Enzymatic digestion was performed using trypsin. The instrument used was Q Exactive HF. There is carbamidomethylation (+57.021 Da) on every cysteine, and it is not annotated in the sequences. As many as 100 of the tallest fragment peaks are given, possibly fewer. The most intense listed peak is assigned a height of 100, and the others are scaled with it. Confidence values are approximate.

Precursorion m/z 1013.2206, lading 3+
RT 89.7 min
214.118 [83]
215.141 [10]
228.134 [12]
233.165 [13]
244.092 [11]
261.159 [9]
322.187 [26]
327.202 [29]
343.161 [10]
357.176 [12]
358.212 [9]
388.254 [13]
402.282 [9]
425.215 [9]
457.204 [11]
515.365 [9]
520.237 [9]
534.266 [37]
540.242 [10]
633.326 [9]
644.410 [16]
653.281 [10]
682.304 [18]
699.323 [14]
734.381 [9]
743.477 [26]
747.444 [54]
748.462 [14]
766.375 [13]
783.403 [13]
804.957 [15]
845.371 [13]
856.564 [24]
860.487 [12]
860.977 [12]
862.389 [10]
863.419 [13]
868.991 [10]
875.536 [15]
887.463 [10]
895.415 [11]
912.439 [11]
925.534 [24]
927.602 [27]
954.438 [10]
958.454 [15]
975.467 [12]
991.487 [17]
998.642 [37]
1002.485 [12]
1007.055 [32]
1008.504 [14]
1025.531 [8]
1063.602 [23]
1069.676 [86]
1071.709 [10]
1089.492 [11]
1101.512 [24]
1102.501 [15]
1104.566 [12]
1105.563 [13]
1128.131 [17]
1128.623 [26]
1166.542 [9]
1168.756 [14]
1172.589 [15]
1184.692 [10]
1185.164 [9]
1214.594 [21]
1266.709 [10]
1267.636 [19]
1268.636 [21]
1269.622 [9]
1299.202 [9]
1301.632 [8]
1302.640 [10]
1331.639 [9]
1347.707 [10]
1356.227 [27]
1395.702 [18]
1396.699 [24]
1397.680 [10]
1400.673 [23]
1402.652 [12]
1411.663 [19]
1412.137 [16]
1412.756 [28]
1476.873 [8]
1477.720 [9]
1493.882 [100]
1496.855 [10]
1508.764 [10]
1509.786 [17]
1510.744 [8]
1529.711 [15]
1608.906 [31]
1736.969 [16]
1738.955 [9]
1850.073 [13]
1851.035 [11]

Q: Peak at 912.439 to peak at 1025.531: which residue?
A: That is a gap of 113.092, so it matches leucine or isoleucine (L/I) (residue mass 113.084).

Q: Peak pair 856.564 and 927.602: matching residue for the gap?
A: gap=71.038; residue=alanine (A); residue mass=71.037

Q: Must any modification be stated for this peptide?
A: No reportable modification.

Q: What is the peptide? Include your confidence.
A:
- NVINDNLELYLQDPNNVAAAIVEIVKR | 99%

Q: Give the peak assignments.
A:
y14	1493.882
y10	1069.676
b2	214.118
y14^2+	747.444
y9	998.642
y18^2+	1007.055
y15	1608.906
b3	327.202
y25^2+	1412.756
y24^2+	1356.227
y8	927.602
y20^2+ isotope	1128.623
y6	743.477
y17^2+	925.534
y7	856.564
y19^2+	1063.602
y20^2+	1128.131
y16	1736.969
y5	644.410
y15^2+	804.957
b9-NH3	1008.504
y11	1168.756
b7	783.403
y17	1850.073
b7-NH3	766.375
IN internal	228.134
NLE internal	357.176
y16-NH3^2+	860.487
INDN internal	457.204
b8-NH3	895.415
b8	912.439
QD internal	244.092
y24-NH3^2+	1347.707
y16^2+	868.991
b6-NH3	653.281
IND internal	343.161
y3	402.282
y4	515.365
YLQD internal	520.237
PNNV internal	425.215
y23^2+	1299.202
y14-NH3	1476.873
b9	1025.531